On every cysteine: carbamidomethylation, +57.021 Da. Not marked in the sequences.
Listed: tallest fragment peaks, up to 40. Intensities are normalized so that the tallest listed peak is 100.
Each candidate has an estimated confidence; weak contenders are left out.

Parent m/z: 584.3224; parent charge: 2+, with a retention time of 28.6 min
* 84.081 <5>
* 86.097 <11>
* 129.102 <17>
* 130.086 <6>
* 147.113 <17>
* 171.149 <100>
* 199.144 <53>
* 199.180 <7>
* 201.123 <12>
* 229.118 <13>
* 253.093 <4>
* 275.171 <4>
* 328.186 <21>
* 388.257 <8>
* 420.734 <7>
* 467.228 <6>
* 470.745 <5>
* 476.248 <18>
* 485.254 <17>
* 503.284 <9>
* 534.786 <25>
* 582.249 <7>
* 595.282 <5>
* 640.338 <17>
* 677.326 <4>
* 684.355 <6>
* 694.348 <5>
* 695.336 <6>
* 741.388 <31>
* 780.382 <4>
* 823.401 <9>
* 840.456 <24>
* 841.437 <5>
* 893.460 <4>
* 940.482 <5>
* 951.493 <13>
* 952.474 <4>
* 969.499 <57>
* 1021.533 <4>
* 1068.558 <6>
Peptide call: VVEVTHDLQK [almost certain]
Mods: none
Precursor mass error: +0.6 ppm
Bonds covered: 9 of 9
Protein: Serpin H1 (SERPINH1, P50454)
Location: 310-319
Residues whose order the peaks leave open: none
Peak assignments: 84.08 = immonium K-17 | 86.10 = immonium L/I | 129.10 = y1-18 | 130.09 = y1-17 | 147.11 = y1 | 171.15 = a2 | 199.14 = b2 | 201.12 = internal VT | 229.12 = internal VE | 253.09 = internal HD | 275.17 = y2 | 328.19 = b3 | 388.26 = y3 | 420.73 = y7^2 | 476.25 = y8-18^2 | 485.25 = y8^2 | 503.28 = y4 | 534.79 = y9^2 | 640.34 = y5 | 741.39 = y6 | 780.38 = b7 | 840.46 = y7 | 893.46 = b8 | 951.49 = y8-18 | 952.47 = y8-17 | 969.50 = y8 | 1021.53 = b9 | 1068.56 = y9

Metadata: Sample from Homo sapiens. Fragment ions were generated by HCD.